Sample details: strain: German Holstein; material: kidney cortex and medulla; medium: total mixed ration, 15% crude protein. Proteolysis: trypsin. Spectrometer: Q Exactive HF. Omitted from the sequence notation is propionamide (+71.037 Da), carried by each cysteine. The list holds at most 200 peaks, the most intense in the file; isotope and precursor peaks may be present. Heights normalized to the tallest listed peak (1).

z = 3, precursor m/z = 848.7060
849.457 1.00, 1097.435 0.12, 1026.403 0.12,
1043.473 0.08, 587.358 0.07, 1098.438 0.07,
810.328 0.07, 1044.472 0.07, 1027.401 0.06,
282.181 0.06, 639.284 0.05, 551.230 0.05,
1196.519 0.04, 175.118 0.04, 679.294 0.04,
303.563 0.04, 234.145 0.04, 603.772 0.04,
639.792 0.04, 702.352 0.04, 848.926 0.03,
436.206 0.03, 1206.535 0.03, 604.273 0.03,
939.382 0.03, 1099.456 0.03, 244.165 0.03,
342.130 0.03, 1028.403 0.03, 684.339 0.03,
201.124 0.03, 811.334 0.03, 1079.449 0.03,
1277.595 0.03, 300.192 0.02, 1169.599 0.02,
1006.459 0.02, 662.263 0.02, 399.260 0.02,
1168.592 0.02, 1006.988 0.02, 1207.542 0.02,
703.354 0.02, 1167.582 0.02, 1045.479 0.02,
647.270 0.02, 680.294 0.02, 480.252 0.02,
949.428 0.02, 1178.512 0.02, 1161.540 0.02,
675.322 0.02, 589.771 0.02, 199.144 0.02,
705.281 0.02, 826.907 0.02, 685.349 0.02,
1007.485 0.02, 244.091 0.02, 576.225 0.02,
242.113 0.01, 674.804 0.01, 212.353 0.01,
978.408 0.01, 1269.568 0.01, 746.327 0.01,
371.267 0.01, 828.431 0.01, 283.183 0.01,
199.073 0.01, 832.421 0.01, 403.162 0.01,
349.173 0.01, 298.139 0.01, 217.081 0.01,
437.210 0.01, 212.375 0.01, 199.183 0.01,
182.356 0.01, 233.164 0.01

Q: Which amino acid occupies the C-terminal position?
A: The residue is lysine (K).

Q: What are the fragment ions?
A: 234.145 = y2; 349.173 = y3; 436.206 = y4; 551.230 = y5; 679.294 = y6; 810.328 = y7; 939.382 = y8; 1026.403 = y9; 1097.435 = y10; 1196.519 = y11; 201.124 = b2; 300.192 = b3; 399.260 = b4; 702.352 = b6; 1043.473 = b9; 1206.535 = b10; 1277.595 = b11; 662.263 = y6-NH3; 1079.449 = y10-H2O; 1178.512 = y11-H2O; 282.181 = b3-H2O; 684.339 = b6-H2O; 371.267 = a4; 199.073 = SE-H2O internal; 199.144 = VV internal; 217.081 = SE internal; 244.091 = QD internal; 342.130 = PED internal; 403.162 = VCE internal; 647.270 = PEDYAA internal; 283.183 = b3-H2O M+1; 437.210 = y4 M+1; 680.294 = y6 M+1; 685.349 = b6-H2O M+1; 703.354 = b6 M+1; 811.334 = y7 M+1; 1027.401 = y9 M+1; 1028.403 = y9 M+2; 1044.472 = b9 M+1; 1045.479 = b9 M+2; 1098.438 = y10 M+1; 1207.542 = b10 M+1

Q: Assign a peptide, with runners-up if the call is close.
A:
1) VTVVCEPEDYAAVASEMQDSDSK (99%)

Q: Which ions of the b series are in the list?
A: b2, b3, b4, b6, b9, b10 and b11.

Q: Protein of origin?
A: Bifunctional purine biosynthesis protein ATIC (ATIC, Q0VCK0), residues 142 to 164.

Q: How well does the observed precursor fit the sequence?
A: Computed m/z 848.7087, giving -3.2 ppm error.

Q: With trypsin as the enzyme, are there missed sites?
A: The peptide contains none.